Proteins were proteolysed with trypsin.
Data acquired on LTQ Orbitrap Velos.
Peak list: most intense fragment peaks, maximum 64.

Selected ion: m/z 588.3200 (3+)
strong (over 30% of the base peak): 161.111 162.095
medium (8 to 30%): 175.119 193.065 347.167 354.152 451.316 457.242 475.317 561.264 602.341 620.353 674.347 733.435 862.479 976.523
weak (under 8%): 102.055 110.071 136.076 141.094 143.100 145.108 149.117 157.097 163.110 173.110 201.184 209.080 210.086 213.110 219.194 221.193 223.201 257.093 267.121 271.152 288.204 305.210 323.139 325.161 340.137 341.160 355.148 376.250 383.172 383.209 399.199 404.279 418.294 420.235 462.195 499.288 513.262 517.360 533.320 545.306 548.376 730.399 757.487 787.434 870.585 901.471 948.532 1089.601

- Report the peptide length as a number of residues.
  It contains 13 residues.

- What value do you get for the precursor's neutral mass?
  Take the m/z, subtract 1.00728, multiply what remains by 3, and you get 1761.938 Da.

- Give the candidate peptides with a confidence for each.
  (itraq8)-DLSLENILVDGDR - 99%

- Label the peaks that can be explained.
  674.347  y6
976.523  b6
561.264  y5
175.119  y1
347.167  y3
862.479  b5
620.353  b3
602.341  b3-H2O
733.435  b4
462.195  y4
420.235  b1
533.320  b2
305.210  whole tag
102.055  imm E
901.471  y8
787.434  y7
1089.601  b7
948.532  a6

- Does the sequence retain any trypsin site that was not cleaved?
  There are none.

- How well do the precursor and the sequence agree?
  The theoretical value, m/z 588.3211, yields a relative error of -1.9 ppm.

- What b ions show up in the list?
  b1, b2, b3, b4, b5, b6 and b7.